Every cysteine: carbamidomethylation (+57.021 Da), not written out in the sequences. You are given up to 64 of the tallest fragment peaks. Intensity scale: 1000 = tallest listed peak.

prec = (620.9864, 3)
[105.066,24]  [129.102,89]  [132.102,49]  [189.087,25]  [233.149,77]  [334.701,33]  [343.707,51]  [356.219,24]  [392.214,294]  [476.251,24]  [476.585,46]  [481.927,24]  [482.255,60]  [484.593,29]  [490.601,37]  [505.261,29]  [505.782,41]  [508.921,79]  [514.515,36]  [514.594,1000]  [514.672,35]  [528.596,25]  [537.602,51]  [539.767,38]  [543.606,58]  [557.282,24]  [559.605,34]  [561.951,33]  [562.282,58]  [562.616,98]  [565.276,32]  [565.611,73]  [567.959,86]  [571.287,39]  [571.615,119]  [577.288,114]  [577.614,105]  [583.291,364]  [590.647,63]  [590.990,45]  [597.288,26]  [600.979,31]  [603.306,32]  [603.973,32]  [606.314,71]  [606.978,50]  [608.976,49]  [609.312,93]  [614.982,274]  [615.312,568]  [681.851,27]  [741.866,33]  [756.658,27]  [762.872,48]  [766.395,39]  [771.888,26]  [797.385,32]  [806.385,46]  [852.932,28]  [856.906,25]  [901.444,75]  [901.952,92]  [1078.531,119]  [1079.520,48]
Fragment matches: 132.10 [y1 +L], 233.15 [y2 +T], 1078.53 [y10], 539.77 [y10^2], 597.29 [y11^2 +D], 852.93 [y15^2], 334.70 [b5^2], 392.21 [b6^2 +D], 505.78 [b8^2 +AR], 766.40 [b6-NH3], 762.87 [b13-NH3^2], 806.39 [b14-NH3^2], 856.91 [b15-NH3^2], 614.98 [parent-H2O^3], 615.31 [parent-NH3^3]
First choice: RNQIRDARKACGDSTL 90%
Modified residues: only the fixed ones
Precursor mass error: -0.6 ppm
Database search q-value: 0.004
Measured neutral mass: 1859.937 Da
Residues the ladder does not order: N2-R5, A7-R8, K9-S14

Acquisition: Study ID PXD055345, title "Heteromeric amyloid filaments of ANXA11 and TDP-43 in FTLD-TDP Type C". Sample from Homo sapiens. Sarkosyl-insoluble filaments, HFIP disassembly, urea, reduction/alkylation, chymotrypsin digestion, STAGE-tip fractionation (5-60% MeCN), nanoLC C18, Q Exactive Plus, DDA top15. Recorded for this sample: material: prefrontal cortex, sarkosyl-insoluble filament extract; clinical group: FTLD-TDP type C; extract: sarkosyl-insoluble, chymotrypsin digest; fraction: 2. Protease for the digest: chymotrypsin. Fragmentation by HCD; spectra measured on Q Exactive Plus.